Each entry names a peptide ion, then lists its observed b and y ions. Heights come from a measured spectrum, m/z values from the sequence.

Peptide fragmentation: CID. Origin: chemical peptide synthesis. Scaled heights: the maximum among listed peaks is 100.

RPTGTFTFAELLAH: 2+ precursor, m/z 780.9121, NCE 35
227.114	5 y_2
254.161	1 b_2
340.198	5 y_3
355.209	1 b_3
381.201	1 b_7(2+)
400.719	1 y_7(2+)
412.230	1 b_4
451.243	1 y_8(2+)
453.282	7 y_4
454.735	2 b_8(2+)
490.253	4 b_9(2+)
513.278	1 b_5
524.777	1 y_9(2+)
554.775	28 b_10(2+)
582.325	3 y_5
603.811	1 y_11(2+)
611.317	36 b_11(2+)
653.362	3 y_6
654.335	1 y_12(2+)
660.346	2 b_6
667.859	21 b_12(2+)
702.862	1 y_13(2+)
703.377	15 b_13(2+)
761.394	4 b_7
800.430	1 y_7
901.478	1 y_8
908.462	7 b_8
979.500	6 b_9
1048.546	1 y_9
1108.542	29 b_10
1149.594	1 y_10
1206.615	1 y_11
1221.626	24 b_11
1307.663	3 y_12
1334.710	42 b_12
1404.716	4 y_13
1405.747	100 b_13

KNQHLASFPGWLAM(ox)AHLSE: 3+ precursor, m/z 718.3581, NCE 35
235.092	5 y_2
243.121	3 y_4(2+)
243.145	3 b_2
278.640	1 y_5(2+)
311.177	4 b_5(2+)
346.696	4 b_6(2+)
348.177	3 y_3
352.158	1 y_6(2+)
371.204	4 b_3
387.676	4 y_7(2+)
390.212	7 b_7(2+)
444.218	7 y_8(2+)
463.746	31 b_8(2+)
485.235	7 y_4
508.263	8 b_4
512.272	17 b_9(2+)
537.258	10 y_9(2+)
540.783	21 b_10(2+)
556.273	14 y_5
614.295	87 y_11(2+)
621.347	25 b_5
633.823	84 b_11(2+)
687.829	23 y_12(2+)
690.365	100 b_12(2+)
692.384	3 b_6
703.308	33 y_6
731.345	2 y_13(2+)
766.864	7 y_14(2+)
774.345	75 y_7
779.416	12 b_7
799.401	16 b_14(2+)
823.406	7 y_15(2+)
834.919	7 b_15(2+)
887.429	45 y_8
891.935	14 y_16(2+)
903.449	23 b_16(2+)
926.484	74 b_8
959.991	8 b_17(2+)
1003.507	28 b_18(2+)
1012.986	9 y_18(2+)
1023.537	3 b_9
1073.508	8 y_9
1080.558	10 b_10
1130.530	12 y_10
1227.583	27 y_11
1266.638	3 b_11
1374.651	2 y_12
1461.683	2 y_13
1532.720	1 y_14

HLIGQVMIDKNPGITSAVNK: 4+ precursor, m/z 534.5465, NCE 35
211.132	2 b_4(2+)
216.134	1 y_4(2+)
251.150	7 b_2
261.156	4 y_2
275.161	3 b_5(2+)
310.174	25 y_6(2+)
324.695	13 b_6(2+)
360.224	9 y_3
364.234	2 b_3
366.716	7 y_7(2+)
376.884	2 y_11(3+)
379.215	4 b_10(3+)
390.215	26 b_7(2+)
395.227	2 y_8(2+)
415.226	1 y_12(3+)
417.229	2 b_11(3+)
421.256	5 b_4
431.261	13 y_4
443.753	8 y_9(2+)
446.757	20 b_8(2+)
449.580	10 b_12(3+)
452.921	11 y_13(3+)
468.587	37 b_13(3+)
496.601	26 y_14(3+)
504.271	4 b_9(2+)
506.282	47 b_14(3+)
518.293	24 y_5
529.624	10 y_15(3+)
539.964	3 b_15(3+)
549.314	23 b_5
564.822	7 y_11(2+)
568.318	3 b_10(2+)
572.310	4 y_16(3+)
591.317	3 y_17(3+)
592.654	5 b_17(3+)
619.341	45 y_6
622.336	33 y_12(2+)
625.340	22 b_11(2+)
625.677	22 b_18(3+)
629.012	5 y_18(3+)
648.383	40 b_6
663.691	9 b_19(3+)
666.707	4 y_19(3+)
673.866	4 b_12(2+)
678.878	100 y_13(2+)
702.377	79 b_13(2+)
732.425	7 y_7
744.398	36 y_14(2+)
758.919	50 b_14(2+)
779.423	11 b_7
789.446	2 y_8
793.932	5 y_15(2+)
809.443	3 b_15(2+)
886.472	1 y_17(2+)
886.499	1 y_9
888.477	1 b_17(2+)
892.507	3 b_8
938.011	1 b_18(2+)
1000.542	1 y_10
1007.534	1 b_9
1128.637	1 y_11
1356.748	1 y_13

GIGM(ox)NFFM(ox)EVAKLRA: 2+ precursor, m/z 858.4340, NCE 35
246.156	6 y_2
359.240	35 y_3
375.170	4 b_4
467.263	1 y_8(2+)
487.335	54 y_4
489.213	3 b_5
540.797	3 y_9(2+)
558.372	85 y_5
614.331	5 y_10(2+)
636.281	8 b_6
657.441	43 y_6
671.353	21 y_11(2+)
679.318	3 b_12(2+)
735.860	5 b_13(2+)
744.871	12 y_12(2+)
773.381	100 y_13(2+)
783.349	16 b_7
786.483	57 y_7
813.910	56 b_14(2+)
829.923	7 y_14(2+)
930.385	3 b_8
933.519	39 y_8
1059.427	10 b_9
1080.587	74 y_9
1158.496	15 b_10
1227.655	30 y_10
1229.533	17 b_11
1341.698	27 y_11
1357.628	11 b_12
1470.712	16 b_13
1488.734	1 y_12
1545.755	3 y_13
1658.839	1 y_14

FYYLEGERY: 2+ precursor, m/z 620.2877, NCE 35
182.081	2 y_1
311.139	41 b_2
327.148	1 y_5(2+)
338.182	10 y_2
465.222	12 y_7(2+)
467.225	8 y_3
474.202	38 b_3
524.246	66 y_4
529.751	35 b_8(2+)
546.753	2 y_8(2+)
587.286	18 b_4
653.289	56 y_5
716.329	28 b_5
766.373	45 y_6
773.350	4 b_6
902.393	5 b_7
929.436	100 y_7
1058.494	13 b_8
1092.500	2 y_8

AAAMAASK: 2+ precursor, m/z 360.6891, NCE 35
143.081	28 b_2
147.113	4 y_1
188.613	1 y_4(2+)
214.119	7 b_3
234.145	3 y_2
254.133	1 y_5(2+)
289.652	8 y_6(2+)
305.182	4 y_3
325.171	7 y_7(2+)
345.159	5 b_4
376.219	12 y_4
416.196	2 b_5
487.233	3 b_6
507.260	18 y_5
574.265	2 b_7
578.297	100 y_6
649.334	5 y_7